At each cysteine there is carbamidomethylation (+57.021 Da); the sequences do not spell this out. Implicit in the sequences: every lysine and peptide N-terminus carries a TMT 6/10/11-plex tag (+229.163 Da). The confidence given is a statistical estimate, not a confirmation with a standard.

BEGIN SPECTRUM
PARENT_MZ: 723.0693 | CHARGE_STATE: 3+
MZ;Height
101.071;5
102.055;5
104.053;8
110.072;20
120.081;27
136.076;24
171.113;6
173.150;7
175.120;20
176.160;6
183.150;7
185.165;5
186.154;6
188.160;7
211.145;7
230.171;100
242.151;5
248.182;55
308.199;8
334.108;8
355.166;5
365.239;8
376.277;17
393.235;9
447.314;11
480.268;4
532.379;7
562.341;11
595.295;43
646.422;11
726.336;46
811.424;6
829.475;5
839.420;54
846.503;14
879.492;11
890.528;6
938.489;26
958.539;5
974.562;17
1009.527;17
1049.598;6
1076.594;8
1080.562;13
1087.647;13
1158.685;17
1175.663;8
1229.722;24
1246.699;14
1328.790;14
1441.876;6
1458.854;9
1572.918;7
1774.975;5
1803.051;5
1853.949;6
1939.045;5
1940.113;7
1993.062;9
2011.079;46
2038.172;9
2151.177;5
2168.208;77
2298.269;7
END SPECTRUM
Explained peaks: y1 +R (175.12), y3 +KN (646.42), y5 +AE (846.50), y6 +Q (974.56), y7 +I (1087.65), y8 +A (1158.69), y9 +A (1229.72), y10 +V (1328.79), y11 +I (1441.88), y12 +M (1572.92), y14 +SD (1774.98), b1 +Y (393.24), b2 +S (480.27), b3 +D (595.30), b4 +M (726.34), b5 +I (839.42), b6 +V (938.49), b7 +A (1009.53), b8 +A (1080.56), y5-NH3 (829.48), a1 (365.24), a5 (811.42), internal VA (171.11), internal IQ (242.15), internal SDM (334.11), imm. Q (101.07), imm. E (102.06), imm. M (104.05), imm. Y (136.08), tag ion (230.17)
Proposed peptides:
* YSDMIVAAIQAEKNR 0.99
Elemental formula: C89[13C]8H161N23[15N]2O28S
Calculated monoisotopic mass: 2166.1873 Da
Precursor mass error: -0.6 ppm
Intensity explained: 55%
Bond coverage: 12 of 14
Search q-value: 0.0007
From protein: Histone H1.0 (H1-0, P07305)
Order not fixed by the main ion series: A11-E12, K13-N14

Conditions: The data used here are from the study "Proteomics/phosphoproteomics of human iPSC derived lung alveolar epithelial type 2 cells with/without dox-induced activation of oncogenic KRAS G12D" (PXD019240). The sample derives from Homo sapiens. The sample: strain: iPSC line with NKX2-1 GFP and SFTPC tdTomato reporters; material: iPSC-derived alveolar epithelial type 2 cells; genotype: doxycycline-inducible KRAS G12D in AAVS1; extract: whole proteome; tmt mix: doxycycline vs vehicle. enzyme=trypsin. Measurements were performed with Q Exactive HF-X as the instrument. Fragment m/z values are singly charged equivalents where a charge could be assigned, and as recorded otherwise.